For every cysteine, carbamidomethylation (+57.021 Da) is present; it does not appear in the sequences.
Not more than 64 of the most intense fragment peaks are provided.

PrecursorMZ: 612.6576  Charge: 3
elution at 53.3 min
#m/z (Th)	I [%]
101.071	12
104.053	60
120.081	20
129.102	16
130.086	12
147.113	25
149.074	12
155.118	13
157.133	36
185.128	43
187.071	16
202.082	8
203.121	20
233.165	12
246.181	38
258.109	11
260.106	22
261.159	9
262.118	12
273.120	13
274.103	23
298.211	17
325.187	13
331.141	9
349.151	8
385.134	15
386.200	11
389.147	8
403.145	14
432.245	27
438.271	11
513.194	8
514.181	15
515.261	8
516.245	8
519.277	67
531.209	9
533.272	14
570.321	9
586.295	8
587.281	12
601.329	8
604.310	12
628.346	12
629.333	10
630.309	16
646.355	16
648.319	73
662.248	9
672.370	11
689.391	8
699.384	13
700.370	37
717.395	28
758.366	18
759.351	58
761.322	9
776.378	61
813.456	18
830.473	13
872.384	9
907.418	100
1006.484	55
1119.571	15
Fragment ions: y1 147.113, y2 246.181, y4 432.245, y5 519.277, y6 648.319, y7 776.378, y8 907.418, y9 1006.484, y10 1119.571, b2 185.128, b3 298.211, b6 646.355, b7 717.395, b8 830.473, y1-H2O 129.102, y1-NH3 130.086, y6-H2O 630.309, y7-H2O 758.366, y7-NH3 759.351, b6-H2O 628.346, b6-NH3 629.333, b7-H2O 699.384, b7-NH3 700.370, b8-NH3 813.456, a2 157.133, internal GE 187.071, internal NS 202.082, internal LF-CO 233.165, internal QE 258.109, internal MQ 260.106, internal LF 261.159, internal FN 262.118, internal NSA 273.120, internal ESG 274.103, internal FNS-H2O 331.141, internal FNS 349.151, internal NSAI 386.200, internal MQE 389.147, internal ESGE 403.145, immonium Q 101.071, immonium M 104.053, immonium F 120.081
Rank 1: LALFNSAIVMQESGEVK
Reliability: 0.99
Close rivals: -
Modifications: none; Formula: C81H134N20O26S; Intensity explained: 82%; Bonds covered: 12 of 16; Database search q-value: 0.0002; Taxon: Homo sapiens; Measured neutral mass: 1834.951 Da

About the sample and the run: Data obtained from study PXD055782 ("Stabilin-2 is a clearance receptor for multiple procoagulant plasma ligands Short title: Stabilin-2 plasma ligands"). The biological material was derived from Homo sapiens. Experimental condition: material: cultured cells incubated with human plasma; treatment: human plasma and biotin (TurboID proximity labeling); extract: streptavidin pull-down of biotinylated proteins. Cleavage enzyme: trypsin. Note that the data were acquired on Q Exactive with HCD fragmentation.